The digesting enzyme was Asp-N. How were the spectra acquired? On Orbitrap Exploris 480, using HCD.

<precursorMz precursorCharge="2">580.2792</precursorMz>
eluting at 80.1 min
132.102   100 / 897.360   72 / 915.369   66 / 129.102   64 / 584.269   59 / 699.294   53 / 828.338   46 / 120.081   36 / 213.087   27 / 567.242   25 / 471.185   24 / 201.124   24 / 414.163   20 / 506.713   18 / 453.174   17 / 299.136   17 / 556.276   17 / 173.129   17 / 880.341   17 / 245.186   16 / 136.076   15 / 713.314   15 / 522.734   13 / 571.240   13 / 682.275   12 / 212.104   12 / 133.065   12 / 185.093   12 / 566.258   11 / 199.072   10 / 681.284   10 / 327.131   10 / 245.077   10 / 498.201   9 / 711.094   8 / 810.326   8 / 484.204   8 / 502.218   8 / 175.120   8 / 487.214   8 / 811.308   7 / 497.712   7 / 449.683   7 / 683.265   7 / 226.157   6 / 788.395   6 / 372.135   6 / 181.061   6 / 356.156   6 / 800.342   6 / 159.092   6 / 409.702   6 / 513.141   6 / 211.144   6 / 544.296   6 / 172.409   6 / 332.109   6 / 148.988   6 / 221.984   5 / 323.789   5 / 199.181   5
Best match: DPNSGLDESIL
Estimated confidence: high
PTMs: none | Calculated monoisotopic mass: 1158.5404 Da | Mass error: +2.9 ppm | Share of listed intensity explained: 66% | Bond coverage: 9 of 10
What each peak is: y1 at 132.102 | internal SI-CO at 173.129 | a2 at 185.093 | internal SI at 201.124 | internal PN at 212.104 | b2 at 213.087 | internal DE at 245.077 | y2 at 245.186 | a3 at 299.136 | b3 at 327.131 | internal DES at 332.109 | internal PNSG at 356.156 | b4 at 414.163 | b5-H2O at 453.174 | b5 at 471.185 | a6 at 556.276 | b6-H2O at 566.258 | b6-NH3 at 567.242 | b6 at 584.269 | b7-H2O at 681.284 | b7-NH3 at 682.275 | b7 at 699.294 | a8 at 800.342 | b8-H2O at 810.326 | b8-NH3 at 811.308 | b8 at 828.338 | b9-H2O at 897.360 | b9 at 915.369